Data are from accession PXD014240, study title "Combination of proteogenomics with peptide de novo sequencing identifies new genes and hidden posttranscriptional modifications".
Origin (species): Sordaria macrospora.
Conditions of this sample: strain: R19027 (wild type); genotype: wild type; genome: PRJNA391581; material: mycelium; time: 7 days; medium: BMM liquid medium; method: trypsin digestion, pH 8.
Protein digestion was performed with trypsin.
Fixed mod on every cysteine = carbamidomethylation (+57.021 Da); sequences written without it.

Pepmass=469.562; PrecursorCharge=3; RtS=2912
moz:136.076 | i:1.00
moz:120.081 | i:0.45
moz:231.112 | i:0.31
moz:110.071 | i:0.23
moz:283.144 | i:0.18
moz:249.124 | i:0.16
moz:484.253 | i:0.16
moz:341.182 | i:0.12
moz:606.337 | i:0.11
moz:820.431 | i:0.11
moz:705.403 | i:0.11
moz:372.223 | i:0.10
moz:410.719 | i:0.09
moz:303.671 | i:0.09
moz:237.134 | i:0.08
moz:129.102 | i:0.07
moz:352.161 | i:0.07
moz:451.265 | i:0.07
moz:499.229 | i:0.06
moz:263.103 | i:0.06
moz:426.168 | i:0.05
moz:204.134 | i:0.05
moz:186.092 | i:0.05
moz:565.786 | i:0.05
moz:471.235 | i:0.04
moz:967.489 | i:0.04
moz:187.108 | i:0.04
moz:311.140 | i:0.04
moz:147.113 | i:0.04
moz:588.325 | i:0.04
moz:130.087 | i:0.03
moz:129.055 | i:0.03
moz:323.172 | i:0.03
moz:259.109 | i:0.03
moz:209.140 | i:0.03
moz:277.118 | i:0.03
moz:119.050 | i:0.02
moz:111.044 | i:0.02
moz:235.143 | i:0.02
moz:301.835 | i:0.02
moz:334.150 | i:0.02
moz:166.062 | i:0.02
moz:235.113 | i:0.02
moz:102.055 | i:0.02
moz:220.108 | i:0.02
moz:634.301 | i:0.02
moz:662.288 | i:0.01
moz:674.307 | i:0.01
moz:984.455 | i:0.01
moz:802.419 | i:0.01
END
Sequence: EFYFDVHPPAGK, very strong, 99%
Modified residues: none
Formula: C68H91N15O18
Theoretical neutral mass: 1405.6667 Da
Explained intensity: 81%
Bond coverage: 9 of 11
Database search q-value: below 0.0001
Protein: Dolichyl-phosphate-mannose--protein mannosyltransferase (SMACR_02375, A0A8S8ZR10)
Organism: Sordaria macrospora
Stretches of unproven order: E1-F2, P9-A10
Ion assignments:
y1: 147.11
y2: 204.13
y4: 372.22
y5^2: 235.14
y6: 606.34
y6^2: 303.67
y7: 705.40
y8: 820.43
y8^2: 410.72
y9: 967.49
y9^2: 484.25
y9^3: 323.17
y10^2: 565.79
b2: 277.12
y1-18: 129.10
y1-17: 130.09
y2-17: 187.11
y8-18: 802.42
b2-18: 259.11
a1: 102.06
a2: 249.12
internal VH-28: 209.14
internal VH: 237.13
internal FD: 263.10
internal FY-28: 283.14
internal FY: 311.14
internal DVH: 352.16
internal YFD: 426.17
internal FDVH: 499.23
imm H: 110.07
imm F: 120.08
imm Y: 136.08